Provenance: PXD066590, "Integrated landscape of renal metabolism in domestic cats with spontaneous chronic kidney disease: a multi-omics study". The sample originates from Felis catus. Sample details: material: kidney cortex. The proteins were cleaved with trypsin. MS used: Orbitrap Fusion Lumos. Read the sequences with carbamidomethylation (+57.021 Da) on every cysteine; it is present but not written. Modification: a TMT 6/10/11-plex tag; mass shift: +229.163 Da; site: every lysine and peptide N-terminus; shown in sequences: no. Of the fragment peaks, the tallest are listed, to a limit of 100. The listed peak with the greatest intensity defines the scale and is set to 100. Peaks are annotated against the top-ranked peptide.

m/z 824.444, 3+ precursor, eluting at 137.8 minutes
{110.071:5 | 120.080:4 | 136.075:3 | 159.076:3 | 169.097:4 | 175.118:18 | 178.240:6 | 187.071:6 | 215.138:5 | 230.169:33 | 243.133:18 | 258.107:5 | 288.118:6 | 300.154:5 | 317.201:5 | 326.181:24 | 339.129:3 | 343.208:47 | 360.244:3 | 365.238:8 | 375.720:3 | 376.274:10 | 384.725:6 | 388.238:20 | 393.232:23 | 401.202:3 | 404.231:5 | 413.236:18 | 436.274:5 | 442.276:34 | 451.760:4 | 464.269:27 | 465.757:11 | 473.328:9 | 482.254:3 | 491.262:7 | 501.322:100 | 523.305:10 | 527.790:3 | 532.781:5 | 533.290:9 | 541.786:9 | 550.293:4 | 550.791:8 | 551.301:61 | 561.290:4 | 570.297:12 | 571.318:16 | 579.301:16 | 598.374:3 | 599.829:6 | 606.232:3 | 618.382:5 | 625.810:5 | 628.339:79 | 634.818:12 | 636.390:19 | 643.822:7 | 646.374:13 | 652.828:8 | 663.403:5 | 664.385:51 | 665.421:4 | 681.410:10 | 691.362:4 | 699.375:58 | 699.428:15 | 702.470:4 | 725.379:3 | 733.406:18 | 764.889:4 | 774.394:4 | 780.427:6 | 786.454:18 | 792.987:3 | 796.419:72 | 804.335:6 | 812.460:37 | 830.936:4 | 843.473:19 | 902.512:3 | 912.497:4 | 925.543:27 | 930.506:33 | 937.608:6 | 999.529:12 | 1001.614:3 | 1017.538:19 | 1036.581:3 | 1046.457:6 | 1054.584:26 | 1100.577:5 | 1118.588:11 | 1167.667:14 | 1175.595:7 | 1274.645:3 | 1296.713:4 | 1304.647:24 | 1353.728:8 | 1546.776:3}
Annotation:
ion	m/z
y1 +R	175.118
y3 +PA	343.208
y4 +V	442.276
y5 +E	571.318
y6 +G	628.339
y7 +A	699.375
y8 +L	812.460
y9 +L	925.543
y10 +E	1054.584
y11 +L	1167.667
y12 +E	1296.713
y13 +G	1353.728
b1 +S	317.201
b2 +A	388.238
b3 +L	501.322
b4 +P	598.374
b5 +T	699.428
b6 +S	786.454
b7 +G	843.473
b8 +S	930.506
b9 +S	1017.538
b10 +T	1118.588
b12 +GE	1304.647
b14 +LE	1546.776
y3-NH3	326.181
y10-H2O	1036.581
b5-H2O	681.410
b8-H2O	912.497
b9-H2O	999.529
b10-H2O	1100.577
a2	360.244
a3	473.328
a8	902.512
internal TG	159.076
internal PA	169.097
internal GE	187.071
internal EL-CO	215.138
internal EL	243.133
internal AGE	258.107
internal TGE	288.118
internal GEL	300.154
internal TGEL	401.202
cleaved tag	230.169
Putative peptide: SALPTSGSSTGELELLAGEVPAR
ID confidence: 99%
Runners-up: n/a
Theoretical neutral mass: 2470.3118 Da
Intensity explained: 58%
Bond coverage: 21 of 22
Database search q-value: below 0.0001
From protein: ENTH domain-containing protein (EPN1, A0ABI7ZUU4)
Location: 478-500
Precursor neutral mass: 2470.310 Da
Residues the ladder does not order: P21-A22